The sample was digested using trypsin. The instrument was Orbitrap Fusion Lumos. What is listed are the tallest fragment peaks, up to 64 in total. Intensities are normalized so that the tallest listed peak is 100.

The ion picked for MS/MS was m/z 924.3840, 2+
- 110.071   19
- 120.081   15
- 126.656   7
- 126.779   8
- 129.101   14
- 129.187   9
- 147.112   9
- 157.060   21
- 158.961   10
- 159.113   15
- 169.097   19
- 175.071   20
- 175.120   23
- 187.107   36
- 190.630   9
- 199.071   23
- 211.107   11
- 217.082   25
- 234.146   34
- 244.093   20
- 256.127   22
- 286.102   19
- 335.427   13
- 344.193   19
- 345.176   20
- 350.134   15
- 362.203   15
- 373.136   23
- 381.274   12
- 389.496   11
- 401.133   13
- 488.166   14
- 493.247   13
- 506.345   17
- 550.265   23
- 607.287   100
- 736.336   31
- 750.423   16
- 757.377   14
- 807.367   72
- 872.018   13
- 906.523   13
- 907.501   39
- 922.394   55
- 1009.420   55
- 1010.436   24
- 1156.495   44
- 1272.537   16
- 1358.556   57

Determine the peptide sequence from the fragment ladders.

The precursor sits at m/z 924.3840 with charge 2+, so the neutral mass is 1846.753 Da.

y series, C-terminal residue first, counted from water plus a proton (19.018):
y1 147.112: +128.094 = K
y2 234.146: +87.034 = S
y3 362.203: +128.057 = Q
y4 493.247: +131.044 = M
y5 550.265: +57.018 = G
y6 607.287: +57.022 = G
y7 736.336: +129.049 = E
y8 807.367: +71.031 = A
y9 922.394: +115.027 = D
y10 1009.420: +87.026 = S
y11 1156.495: +147.075 = F
y13 1358.556: +202.061 = perhaps A + M, or D + S (order unknown)
From the final y ion to the full peptide (MH+): 489.20 = a gap (residues unknown)

The steps fix {489.20}{202.061}FSDAEGGMQSK, where a mass stands for residues that they leave open.

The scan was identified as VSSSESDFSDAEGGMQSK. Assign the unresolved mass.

- VSSSE: calculated 489.207, observed 489.20
- SD: calculated 202.059, observed 202.061
The whole peptide comes to 1846.753 Da, against 1846.753 measured.

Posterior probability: 99%
Identified fragments: 120.08 is imm F; 129.10 is y1-H2O; 147.11 is y1; 157.06 is int. SS-H2O; 159.11 is a2; 169.10 is b2-H2O; 175.07 is int. SS; 187.11 is b2; 199.07 is int. SE-H2O; 217.08 is int. SE; 234.15 is y2; 244.09 is int. EGG; 256.13 is b3-H2O; 344.19 is y3-H2O; 345.18 is y3-NH3; 350.13 is int. SDF; 362.20 is y3; 373.14 is int. DAEG; 493.25 is y4; 550.27 is y5; 607.29 is y6; 736.34 is y7; 807.37 is y8; 922.39 is y9; 1009.42 is y10; 1156.50 is y11; 1358.56 is y13